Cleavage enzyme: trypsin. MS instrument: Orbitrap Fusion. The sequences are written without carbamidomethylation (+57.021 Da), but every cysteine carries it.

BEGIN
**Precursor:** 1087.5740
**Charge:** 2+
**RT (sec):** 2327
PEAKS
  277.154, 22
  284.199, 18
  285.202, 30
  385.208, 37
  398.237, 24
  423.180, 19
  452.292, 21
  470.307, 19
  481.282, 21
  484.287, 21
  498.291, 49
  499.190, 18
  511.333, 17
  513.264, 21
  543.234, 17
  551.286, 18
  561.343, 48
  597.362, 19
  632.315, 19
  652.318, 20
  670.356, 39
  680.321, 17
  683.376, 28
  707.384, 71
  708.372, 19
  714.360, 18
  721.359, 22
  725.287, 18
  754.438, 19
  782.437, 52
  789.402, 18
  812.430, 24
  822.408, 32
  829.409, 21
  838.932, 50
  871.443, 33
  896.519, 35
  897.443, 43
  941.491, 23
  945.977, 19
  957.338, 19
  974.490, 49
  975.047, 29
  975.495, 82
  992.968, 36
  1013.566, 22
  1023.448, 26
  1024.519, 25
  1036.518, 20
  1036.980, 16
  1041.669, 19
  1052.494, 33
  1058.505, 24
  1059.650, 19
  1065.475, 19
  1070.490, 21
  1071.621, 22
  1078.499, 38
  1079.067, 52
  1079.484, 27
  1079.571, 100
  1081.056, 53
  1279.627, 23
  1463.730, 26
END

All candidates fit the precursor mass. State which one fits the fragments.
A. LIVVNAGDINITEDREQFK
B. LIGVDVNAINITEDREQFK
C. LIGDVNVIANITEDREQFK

Answer: B

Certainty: confident, 99%
Fragment annotation: 277.154 (y2-NH3); 284.199 (b3); 385.208 (int(IGVD)); 398.237 (int(VNAI)); 498.291 (b5); 551.286 (y4); 597.362 (b6); 707.384 (y5); 782.437 (b8); 789.402 (y13²⁺); 812.430 (b15²⁺); 822.408 (y6); 838.932 (y14²⁺); 945.977 (y16²⁺); 974.490 (y17²⁺); 1052.494 (y8); 1079.067 (p-NH3²⁺); 1079.571 (p-NH3²⁺+i); 1279.627 (y10); 1463.730 (y12)